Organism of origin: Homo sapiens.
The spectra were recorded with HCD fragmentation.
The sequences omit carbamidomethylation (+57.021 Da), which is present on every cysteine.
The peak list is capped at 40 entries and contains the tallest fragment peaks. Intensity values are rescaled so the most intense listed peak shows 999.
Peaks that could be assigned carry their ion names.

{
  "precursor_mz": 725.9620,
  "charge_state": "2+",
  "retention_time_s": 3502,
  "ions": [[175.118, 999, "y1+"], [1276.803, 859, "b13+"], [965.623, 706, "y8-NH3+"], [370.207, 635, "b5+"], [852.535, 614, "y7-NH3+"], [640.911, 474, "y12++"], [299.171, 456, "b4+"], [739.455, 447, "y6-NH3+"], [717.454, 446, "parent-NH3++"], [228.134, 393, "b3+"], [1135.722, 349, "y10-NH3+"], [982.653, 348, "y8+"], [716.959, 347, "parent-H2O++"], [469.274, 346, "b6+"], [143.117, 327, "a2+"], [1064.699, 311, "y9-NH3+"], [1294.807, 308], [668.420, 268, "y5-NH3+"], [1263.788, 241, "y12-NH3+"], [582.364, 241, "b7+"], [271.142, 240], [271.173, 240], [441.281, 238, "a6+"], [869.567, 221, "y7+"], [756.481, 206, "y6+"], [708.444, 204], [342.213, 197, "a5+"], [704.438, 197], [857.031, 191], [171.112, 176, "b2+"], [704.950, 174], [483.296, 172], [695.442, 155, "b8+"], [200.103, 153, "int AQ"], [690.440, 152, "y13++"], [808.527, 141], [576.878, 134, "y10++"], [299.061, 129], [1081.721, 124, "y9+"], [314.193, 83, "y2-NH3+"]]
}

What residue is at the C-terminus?
R, arginine.

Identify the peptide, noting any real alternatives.
AVGAAVILAQLLRR (confidence 99%)

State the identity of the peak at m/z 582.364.
The signal at m/z 582.364 corresponds to b7+, namely the first 7 residues (AVGAAVI), charge 1+.

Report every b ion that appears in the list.
b2, b3, b4, b5, b6, b7, b8 and b13.